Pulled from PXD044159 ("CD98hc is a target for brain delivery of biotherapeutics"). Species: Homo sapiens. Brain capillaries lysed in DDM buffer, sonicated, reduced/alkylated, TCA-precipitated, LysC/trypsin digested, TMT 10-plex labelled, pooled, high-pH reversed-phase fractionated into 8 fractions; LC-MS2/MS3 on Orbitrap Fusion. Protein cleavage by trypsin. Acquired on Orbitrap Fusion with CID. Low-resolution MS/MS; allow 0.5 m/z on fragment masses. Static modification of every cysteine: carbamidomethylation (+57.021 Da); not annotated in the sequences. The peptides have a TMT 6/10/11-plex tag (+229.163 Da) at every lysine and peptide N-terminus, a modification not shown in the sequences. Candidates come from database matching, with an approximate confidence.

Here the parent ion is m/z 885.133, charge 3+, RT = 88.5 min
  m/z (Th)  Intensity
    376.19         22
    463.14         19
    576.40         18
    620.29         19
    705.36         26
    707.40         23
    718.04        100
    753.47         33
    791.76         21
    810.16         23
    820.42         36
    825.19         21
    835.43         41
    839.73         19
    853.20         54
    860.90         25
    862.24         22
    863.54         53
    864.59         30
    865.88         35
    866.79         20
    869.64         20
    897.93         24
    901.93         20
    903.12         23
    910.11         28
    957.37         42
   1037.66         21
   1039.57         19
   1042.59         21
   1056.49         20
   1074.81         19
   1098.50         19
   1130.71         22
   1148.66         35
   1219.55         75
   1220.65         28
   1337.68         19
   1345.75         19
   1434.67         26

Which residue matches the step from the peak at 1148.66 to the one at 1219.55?
Gap: 70.89 | Match: alanine (A) | Residue mass: 71.04

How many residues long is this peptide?
20 amino acid residues.

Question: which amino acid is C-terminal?
Lysine, i.e. K.

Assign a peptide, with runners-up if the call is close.
YNLSQPSEAPPLAVHDEAEK - very high

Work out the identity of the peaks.
m/z 376.19: y1
m/z 576.40: y3
m/z 705.36: y4
m/z 820.42: y5
m/z 957.37: y6
m/z 1056.49: y7
m/z 1337.68: y10
m/z 1434.67: y11
m/z 718.04: y11++
m/z 753.47: y12++
m/z 910.11: y15++
m/z 620.29: b3
m/z 707.40: b4
m/z 835.43: b5
m/z 1148.66: b8
m/z 1219.55: b9
m/z 1039.57: b17++ or y7-NH3
m/z 1220.65: b9 13C

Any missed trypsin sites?
No missed cleavages.

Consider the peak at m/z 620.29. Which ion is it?
It is b3 at m/z 620.29: the first 3 residues (YNL), charge 1+.

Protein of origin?
MHC class II regulatory factor RFX1 (RFX1, P22670), residues 641 to 660.